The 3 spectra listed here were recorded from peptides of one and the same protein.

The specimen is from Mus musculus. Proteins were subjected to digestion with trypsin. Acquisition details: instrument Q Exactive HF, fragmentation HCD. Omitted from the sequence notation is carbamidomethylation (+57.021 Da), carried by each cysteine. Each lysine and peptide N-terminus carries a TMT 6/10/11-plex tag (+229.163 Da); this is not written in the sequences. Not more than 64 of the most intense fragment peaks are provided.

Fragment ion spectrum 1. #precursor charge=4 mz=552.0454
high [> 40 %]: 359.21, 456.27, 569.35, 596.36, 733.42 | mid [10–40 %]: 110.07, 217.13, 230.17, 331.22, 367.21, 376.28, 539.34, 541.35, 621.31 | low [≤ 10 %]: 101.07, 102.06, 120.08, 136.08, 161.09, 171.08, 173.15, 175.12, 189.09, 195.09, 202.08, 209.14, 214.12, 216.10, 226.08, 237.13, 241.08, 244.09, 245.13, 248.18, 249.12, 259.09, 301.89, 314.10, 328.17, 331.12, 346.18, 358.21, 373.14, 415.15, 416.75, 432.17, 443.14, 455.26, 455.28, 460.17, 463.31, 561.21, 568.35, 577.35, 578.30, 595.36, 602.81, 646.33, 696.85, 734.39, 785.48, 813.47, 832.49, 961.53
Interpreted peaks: y1 +K = 376.28 | y2 +Y = 539.34 | y3 +G = 596.36 | y4 +H = 733.42 | y4^2 = 367.21 | y5 +V = 832.49 | y5^2 = 416.75 | y6 +E = 961.53 | y8^2 +NE = 602.81 | y9^2 +S = 646.33 | y10^2 +T = 696.85 | b1 +E = 359.21 | b2 +P = 456.27 | b3 +L = 569.35 | b5 +PF = 813.47 | a1 = 331.22 | a3 = 541.35 | a5 = 785.48 | int. TS-28 = 161.09 | int. TS-18 = 171.08 | int. TS = 189.09 | int. HG = 195.09 | int. SN = 202.08 | int. VH-28 = 209.14 | int. NE-28 = 216.10 | int. PF-28 = 217.13 | int. NE-18 = 226.08 | int. VH = 237.13 | int. EE-18 = 241.08 | int. NE = 244.09 | int. PF = 245.13 | int. FT = 249.12 | int. EE = 259.09 | int. PFT-18 = 328.17 | int. SNE = 331.12 | int. PFT = 346.18 | int. NEE = 373.14 | int. TSNE = 432.17 | int. PLPF = 455.26 | int. SNEE = 460.17 | imm(E) = 102.06 | imm(H) = 110.07 | imm(F) = 120.08 | imm(Y) = 136.08 | intact tag = 230.17
Matches: {"EPLPFTSNEEVHGYK": "99%"}

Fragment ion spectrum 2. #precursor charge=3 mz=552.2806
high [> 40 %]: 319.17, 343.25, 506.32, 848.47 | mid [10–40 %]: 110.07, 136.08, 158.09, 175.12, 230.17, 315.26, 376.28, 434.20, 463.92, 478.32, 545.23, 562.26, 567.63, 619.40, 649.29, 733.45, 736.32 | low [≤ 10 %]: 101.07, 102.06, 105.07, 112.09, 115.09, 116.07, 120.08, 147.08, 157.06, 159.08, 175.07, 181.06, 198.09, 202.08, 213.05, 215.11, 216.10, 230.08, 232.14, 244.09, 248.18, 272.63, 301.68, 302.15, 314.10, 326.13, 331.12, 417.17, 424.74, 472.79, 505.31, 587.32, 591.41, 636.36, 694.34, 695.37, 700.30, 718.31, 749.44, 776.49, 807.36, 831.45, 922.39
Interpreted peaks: y1 +R = 175.12 | y2 +G = 232.14 | y3 +S = 319.17 | y4 +D = 434.20 | y5 +Q = 562.26 | y6 +S = 649.29 | y7 +S = 736.32 | y8 +A = 807.36 | y9 +D = 922.39 | b1 +L = 343.25 | b2 +Y = 506.32 | b3 +I = 619.40 | b4 +N = 733.45 | b5 +D = 848.47 | y1-17 = 158.09 | y2-17 = 215.11 | y3-17 = 302.15 | y4-17 = 417.17 | y5-17 = 545.23 | y5-18^2 = 272.63 | y7-18 = 718.31 | b5-17 = 831.45 | a1 = 315.26 | a2 = 478.32 | a3 = 591.41 | int. SS-28 = 147.08 | int. SS-18 = 157.06 | int. AS = 159.08 | int. SS = 175.07 | int. SQ-18 = 198.09 | int. ND-28 = 202.08 | int. SQ = 216.10 | int. ND = 230.08 | int. QD = 244.09 | int. SQD = 331.12 | imm(Q) = 101.07 | imm(R-17) = 112.09 | imm(Y) = 136.08 | intact tag = 230.17
Matches: {"LYINDASSQDSGR": "99%"}

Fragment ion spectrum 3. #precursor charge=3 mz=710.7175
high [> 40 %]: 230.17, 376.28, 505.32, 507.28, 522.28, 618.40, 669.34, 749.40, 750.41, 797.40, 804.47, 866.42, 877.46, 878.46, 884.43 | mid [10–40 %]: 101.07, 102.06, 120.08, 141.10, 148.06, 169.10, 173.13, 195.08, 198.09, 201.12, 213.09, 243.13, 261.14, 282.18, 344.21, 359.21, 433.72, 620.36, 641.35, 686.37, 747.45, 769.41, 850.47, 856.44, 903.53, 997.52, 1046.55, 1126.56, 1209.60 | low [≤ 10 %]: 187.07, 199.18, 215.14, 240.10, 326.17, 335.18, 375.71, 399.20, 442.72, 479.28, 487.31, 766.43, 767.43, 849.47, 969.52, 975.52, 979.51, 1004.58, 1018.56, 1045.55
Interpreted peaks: y1 +K = 376.28 | y2 +E = 505.32 | y3 +L = 618.40 | y4 +E = 747.45 | y5 +G = 804.47 | y6 +V = 903.53 | y7 +T = 1004.58 | b1 +E = 359.21 | b2 +Y = 522.28 | b3 +F = 669.34 | b4 +Q = 797.40 | b5 +S = 884.43 | b6 +L = 997.52 | b7 +E = 1126.56 | y2-18 = 487.31 | y13-18^2 = 877.46 | b5-18 = 866.42 | b6-18 = 979.51 | b8-18 = 1209.60 | a3 = 641.35 | a4 = 769.41 | a5 = 856.44 | a6 = 969.52 | int. SL-28 = 173.13 | int. GE = 187.07 | int. SL = 201.12 | int. LE-28 = 215.14 | int. LE = 243.13 | imm(Q) = 101.07 | imm(E) = 102.06 | imm(F) = 120.08 | intact tag = 230.17
Matches: {"EYFQSLETVGELEK": "99%"}

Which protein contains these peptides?
Isoform 3 of Titin (Ttn, A2ASS6-3).